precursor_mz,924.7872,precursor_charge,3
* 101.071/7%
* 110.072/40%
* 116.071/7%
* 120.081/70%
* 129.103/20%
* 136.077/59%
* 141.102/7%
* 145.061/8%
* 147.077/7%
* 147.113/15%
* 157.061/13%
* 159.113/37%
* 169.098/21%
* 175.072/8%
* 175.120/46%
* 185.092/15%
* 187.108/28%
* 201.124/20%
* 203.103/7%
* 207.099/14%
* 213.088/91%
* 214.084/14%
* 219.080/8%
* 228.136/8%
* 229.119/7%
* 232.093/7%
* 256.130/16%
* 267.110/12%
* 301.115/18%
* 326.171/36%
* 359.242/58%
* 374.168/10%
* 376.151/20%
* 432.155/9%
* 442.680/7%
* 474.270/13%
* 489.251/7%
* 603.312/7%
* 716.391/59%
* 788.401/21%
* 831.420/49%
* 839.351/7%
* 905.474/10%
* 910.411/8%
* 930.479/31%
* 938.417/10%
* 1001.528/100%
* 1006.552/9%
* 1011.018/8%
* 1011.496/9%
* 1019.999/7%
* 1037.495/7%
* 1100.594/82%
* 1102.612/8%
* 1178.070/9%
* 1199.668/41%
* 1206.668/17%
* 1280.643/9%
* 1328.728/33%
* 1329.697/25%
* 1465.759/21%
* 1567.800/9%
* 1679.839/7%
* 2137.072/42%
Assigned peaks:
m/z 175.120: y(1)
m/z 359.242: y(3)
m/z 474.270: y(4)
m/z 603.312: y(5)
m/z 716.391: y(6)
m/z 831.420: y(7)
m/z 930.479: y(8)
m/z 1001.528: y(9)
m/z 1100.594: y(10)
m/z 1199.668: y(11)
m/z 1328.728: y(12)
m/z 1465.759: y(13)
m/z 2137.072: y(19)
m/z 1178.070: y(21)(2+)
m/z 187.108: b(2)
m/z 169.098: b(2)-H2O
m/z 256.130: b(3)-H2O
m/z 159.113: a(2)
m/z 145.061: int SG
m/z 147.077: int SS-CO
m/z 157.061: int SS-H2O
m/z 175.072: int SS
m/z 201.124: int DL-CO
m/z 214.084: int SSG-H2O
m/z 219.080: int SM
m/z 228.136: int VQ
m/z 229.119: int DL
m/z 232.093: int SSG
m/z 267.110: int HE
m/z 101.071: Q immonium
m/z 110.072: H immonium
Rank 1: VSSGSSMVQDDLTHEVVAVN[Deamidated]IEDAIR 99%
PTMs: deamidation on N20
Elemental formula: C115H190N32O45S
Precursor mass error: +4.1 ppm
Share of listed intensity explained: 59%
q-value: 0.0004
Protein match: Autoinducer 2 aldolase (HMPREF9195_00530, A0AA87NNM2)
Position in protein: 109-134
Neutral mass: 2771.340 Da

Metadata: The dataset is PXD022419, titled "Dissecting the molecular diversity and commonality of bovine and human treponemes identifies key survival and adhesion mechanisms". Sample conditions: organism: Treponema sp. T19; material: cell pellet. The peptides come from proteins digested with trypsin. Acquisition instrument: Q Exactive.